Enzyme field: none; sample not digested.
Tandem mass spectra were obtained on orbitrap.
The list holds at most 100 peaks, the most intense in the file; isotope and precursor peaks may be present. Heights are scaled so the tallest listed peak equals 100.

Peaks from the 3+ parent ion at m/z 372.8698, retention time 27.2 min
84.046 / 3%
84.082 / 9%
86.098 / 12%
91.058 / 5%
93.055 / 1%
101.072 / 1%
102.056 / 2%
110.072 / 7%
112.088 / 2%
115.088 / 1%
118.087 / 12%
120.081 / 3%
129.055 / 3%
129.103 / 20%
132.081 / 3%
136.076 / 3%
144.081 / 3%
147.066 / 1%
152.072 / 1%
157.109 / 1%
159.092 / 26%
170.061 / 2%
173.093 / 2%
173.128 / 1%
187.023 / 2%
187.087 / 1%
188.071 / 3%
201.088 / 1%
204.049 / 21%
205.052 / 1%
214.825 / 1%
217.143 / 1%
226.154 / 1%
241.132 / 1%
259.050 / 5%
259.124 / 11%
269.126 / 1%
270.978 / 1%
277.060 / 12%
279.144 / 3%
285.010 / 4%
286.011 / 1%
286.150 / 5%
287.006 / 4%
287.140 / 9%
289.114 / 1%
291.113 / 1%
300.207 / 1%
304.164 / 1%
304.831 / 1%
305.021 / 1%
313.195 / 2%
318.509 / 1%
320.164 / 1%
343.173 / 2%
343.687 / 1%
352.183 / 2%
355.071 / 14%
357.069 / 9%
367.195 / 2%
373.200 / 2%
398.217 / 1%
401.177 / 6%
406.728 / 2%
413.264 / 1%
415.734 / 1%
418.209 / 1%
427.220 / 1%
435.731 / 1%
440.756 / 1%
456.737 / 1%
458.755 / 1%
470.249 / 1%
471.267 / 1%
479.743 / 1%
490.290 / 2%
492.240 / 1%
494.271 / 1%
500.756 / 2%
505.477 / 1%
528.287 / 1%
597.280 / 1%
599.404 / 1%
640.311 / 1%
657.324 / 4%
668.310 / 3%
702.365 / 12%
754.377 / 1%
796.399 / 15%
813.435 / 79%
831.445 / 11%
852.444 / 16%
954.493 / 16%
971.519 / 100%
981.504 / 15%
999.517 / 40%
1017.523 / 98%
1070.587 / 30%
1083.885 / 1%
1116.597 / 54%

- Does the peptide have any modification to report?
  No, there is none to report.

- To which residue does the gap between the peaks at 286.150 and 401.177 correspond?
  Observed 115.027, residue mass 115.027, matched to aspartate (D).

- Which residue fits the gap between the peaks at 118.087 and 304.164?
  The two peaks differ by 186.077; this matches tryptophan (W), residue mass 186.079.

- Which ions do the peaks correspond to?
  y1: 118.087
y2: 304.164
y7: 831.445
b2: 286.150
b3: 401.177
b4^2+: 279.144
b6^2+: 343.173
b7: 813.435
b8: 999.517
b2-17: 269.126
b5-17: 597.280
b6-17: 668.310
b7-17: 796.399
b7-18^2+: 398.217
b8-18: 981.504
a8: 971.519
prec-17^3+: 367.195
prec: 1116.597
int. RGAK: 413.264
imm E-18: 84.046
imm K-17: 84.082
imm E: 102.056
imm R-17: 112.088
imm W: 159.092

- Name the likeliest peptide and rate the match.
  REDRGAKWV (confidence 99%)

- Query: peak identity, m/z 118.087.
  m/z 118.087, ion y1, the last residue (V), charge 1+.

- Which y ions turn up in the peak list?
  y1, y2 and y7.

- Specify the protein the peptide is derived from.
  Protein virilizer homolog (VIRMA, Q69YN4), residues 393 to 401.

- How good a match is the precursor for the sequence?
  Using the theoretical m/z of 372.8685, one obtains an error of +3.6 ppm.